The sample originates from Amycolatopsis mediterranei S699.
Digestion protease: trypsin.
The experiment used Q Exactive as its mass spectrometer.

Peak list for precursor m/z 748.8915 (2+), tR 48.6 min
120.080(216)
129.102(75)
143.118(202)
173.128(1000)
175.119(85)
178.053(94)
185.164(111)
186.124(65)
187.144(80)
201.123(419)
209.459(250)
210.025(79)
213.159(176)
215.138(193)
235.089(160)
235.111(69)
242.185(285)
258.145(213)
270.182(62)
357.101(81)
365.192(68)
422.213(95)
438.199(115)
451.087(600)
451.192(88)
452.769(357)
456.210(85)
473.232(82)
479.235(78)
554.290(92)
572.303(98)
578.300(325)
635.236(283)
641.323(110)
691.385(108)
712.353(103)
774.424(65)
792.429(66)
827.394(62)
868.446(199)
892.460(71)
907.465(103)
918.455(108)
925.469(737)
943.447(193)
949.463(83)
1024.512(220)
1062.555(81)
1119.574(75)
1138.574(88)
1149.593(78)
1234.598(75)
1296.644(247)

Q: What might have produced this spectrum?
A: SLGTNVGGVAHGVLTD, firm

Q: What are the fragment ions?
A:
  235.09 y2
  641.32 y6
  712.35 y7
  868.45 y9
  925.47 y10
  1138.57 y12
  1296.64 y14
  201.12 b2
  258.15 b3
  473.23 b5
  572.30 b6
  1149.59 b13
  907.47 y10-H2O
  456.21 b5-NH3
  554.29 b6-H2O
  173.13 a2
  185.16 internal VL-CO
  187.14 internal LT-CO
  213.16 internal VL
  215.14 internal LT
  270.18 internal GVL
  365.19 internal GVAH